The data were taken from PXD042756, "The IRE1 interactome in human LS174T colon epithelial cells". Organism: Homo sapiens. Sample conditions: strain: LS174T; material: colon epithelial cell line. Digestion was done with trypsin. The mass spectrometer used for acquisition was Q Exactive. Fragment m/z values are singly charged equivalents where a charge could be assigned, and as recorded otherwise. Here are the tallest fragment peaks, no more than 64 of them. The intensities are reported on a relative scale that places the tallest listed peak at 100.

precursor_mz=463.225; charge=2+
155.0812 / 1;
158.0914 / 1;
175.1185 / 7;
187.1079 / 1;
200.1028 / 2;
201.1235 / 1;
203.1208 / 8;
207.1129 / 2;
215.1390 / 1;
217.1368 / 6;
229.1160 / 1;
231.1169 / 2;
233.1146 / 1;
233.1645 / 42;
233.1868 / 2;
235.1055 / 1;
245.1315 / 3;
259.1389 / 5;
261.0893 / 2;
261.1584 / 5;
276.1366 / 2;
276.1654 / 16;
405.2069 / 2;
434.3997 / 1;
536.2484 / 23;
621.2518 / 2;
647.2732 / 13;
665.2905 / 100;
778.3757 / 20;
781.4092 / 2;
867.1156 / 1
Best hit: FLEQM[Oxidation]NK (90%)
Modifications: oxidation on M5
Molecular formula: C40H64N10O13S
Monoisotopic mass: 924.4375 Da
Share of listed intensity explained: 73%
Bonds covered: 4 of 6
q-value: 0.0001
Source protein: Mitochondrial 2-oxoglutarate/malate carrier protein (SLC25A11, Q02978)
Residues: 299-305
Neutral mass: 924.435 Da
Assignments:
233.16 a2
261.16 b2
536.25 y4
647.27 b5-H2O
665.29 b5
778.38 y6